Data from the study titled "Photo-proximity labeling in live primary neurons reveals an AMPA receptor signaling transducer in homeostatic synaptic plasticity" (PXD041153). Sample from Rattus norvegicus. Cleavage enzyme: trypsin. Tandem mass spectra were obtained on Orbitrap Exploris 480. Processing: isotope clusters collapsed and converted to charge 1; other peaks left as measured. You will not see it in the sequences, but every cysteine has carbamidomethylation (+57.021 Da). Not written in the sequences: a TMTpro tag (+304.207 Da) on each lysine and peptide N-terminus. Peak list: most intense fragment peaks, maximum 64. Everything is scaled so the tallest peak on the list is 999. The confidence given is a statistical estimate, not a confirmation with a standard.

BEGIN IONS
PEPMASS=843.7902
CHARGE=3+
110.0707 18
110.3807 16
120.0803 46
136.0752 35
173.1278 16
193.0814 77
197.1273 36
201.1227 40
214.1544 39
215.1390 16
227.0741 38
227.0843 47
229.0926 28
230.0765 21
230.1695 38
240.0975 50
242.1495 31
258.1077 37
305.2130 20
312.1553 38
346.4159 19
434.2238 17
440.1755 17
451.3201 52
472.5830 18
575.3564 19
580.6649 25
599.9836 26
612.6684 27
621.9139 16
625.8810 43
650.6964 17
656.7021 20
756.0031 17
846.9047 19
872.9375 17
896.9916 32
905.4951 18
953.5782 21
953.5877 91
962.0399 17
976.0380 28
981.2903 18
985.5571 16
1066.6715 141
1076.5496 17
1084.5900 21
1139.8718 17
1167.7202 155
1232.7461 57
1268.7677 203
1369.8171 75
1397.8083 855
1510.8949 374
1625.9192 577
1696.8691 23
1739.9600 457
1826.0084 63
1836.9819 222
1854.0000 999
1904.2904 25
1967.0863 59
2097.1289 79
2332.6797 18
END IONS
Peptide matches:
1. SKELTTEIDNNIEQISS (confidence 99%)
Calculated monoisotopic mass: 2528.3467 Da | Precursor mass error: +0.8 ppm | Intensity explained: 83% | Protein match: Keratin, type I cytoskeletal 10 (KRT10, P13645) | Location: 344-360 | Cleavage: one end was not made by the enzyme | Residues whose order the peaks leave open: S1-E3, Q14-I15
Peak identities: 173.1278 int IS-CO; 193.0814 y2; 197.1273 int LT-H2O; 201.1227 int IS; 214.1544 int QI-CO; 215.1390 int LT; 229.0926 int NN; 230.0765 int DN; 240.0975 int EQ-H2O; 242.1495 int QI; 258.1077 int EQ; 305.2130 cleaved tag; 434.2238 y4; 575.3564 b5-H2O++; 625.8810 b6-H2O++; 953.5877 b3; 1066.6715 b4; 1167.7202 b5; 1268.7677 b6; 1369.8171 a7; 1397.8083 b7; 1510.8949 b8; 1625.9192 b9; 1739.9600 b10; 1826.0084 a11; 1836.9819 b11-NH3; 1854.0000 b11; 1967.0863 b12